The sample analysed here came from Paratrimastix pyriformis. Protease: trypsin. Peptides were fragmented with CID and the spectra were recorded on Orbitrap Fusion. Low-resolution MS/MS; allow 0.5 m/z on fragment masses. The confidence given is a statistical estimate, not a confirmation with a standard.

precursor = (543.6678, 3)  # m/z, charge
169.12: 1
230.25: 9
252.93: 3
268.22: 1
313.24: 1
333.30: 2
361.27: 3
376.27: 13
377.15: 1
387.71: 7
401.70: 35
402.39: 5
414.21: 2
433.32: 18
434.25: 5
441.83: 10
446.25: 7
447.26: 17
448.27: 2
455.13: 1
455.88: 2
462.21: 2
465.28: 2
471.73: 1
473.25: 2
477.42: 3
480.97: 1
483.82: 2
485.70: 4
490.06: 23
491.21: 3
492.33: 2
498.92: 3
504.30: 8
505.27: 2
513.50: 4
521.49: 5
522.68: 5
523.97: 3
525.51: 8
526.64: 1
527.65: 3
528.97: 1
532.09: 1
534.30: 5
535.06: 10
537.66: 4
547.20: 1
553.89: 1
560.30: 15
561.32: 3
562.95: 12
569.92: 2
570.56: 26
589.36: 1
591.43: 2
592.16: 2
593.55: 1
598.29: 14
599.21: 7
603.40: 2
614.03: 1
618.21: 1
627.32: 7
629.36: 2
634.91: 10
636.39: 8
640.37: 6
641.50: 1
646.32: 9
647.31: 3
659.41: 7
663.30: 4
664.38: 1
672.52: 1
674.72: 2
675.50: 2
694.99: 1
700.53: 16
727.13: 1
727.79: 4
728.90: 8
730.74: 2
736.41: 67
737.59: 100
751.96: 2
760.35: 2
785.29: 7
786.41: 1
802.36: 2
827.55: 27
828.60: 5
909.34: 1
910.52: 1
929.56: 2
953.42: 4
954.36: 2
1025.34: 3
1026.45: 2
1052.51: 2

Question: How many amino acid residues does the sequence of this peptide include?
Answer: Residues: 11.

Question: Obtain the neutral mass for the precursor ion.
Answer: Multiplying (m/z − 1.00728) by 3 gives a neutral mass of 1627.982 Da.

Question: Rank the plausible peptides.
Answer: {"(+229.16)-MEGVRPAVLAK(+229.16)": 0.99}

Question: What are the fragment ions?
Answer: y1 (376.27), y2 (447.26), y3 (560.30), y4 (659.41), y6 (827.55), y6^2 (414.21), y9^2 (570.56), y10^2 (634.91), b1 (361.27), b4 (646.32), b5^2 (401.70), b7^2 (485.70), b8^2 (535.06), b10^2 (627.32), b7-NH3 (953.42), y1 isotope (377.15), y2 isotope (448.27), y3 isotope (561.32), b4 isotope (647.31), y6 isotope (828.60), b7-NH3 isotope (954.36)

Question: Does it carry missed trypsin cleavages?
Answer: No site was missed.

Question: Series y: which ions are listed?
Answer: y1, y2, y3, y4, y6, y9 and y10.

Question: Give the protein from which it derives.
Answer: Activator of Hsp90 ATPase AHSA1-like N-terminal domain-containing protein (PAPYR_2307, A0ABQ8UR14), residues 164 to 174.

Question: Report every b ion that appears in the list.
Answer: b1, b4, b5, b7, b8 and b10.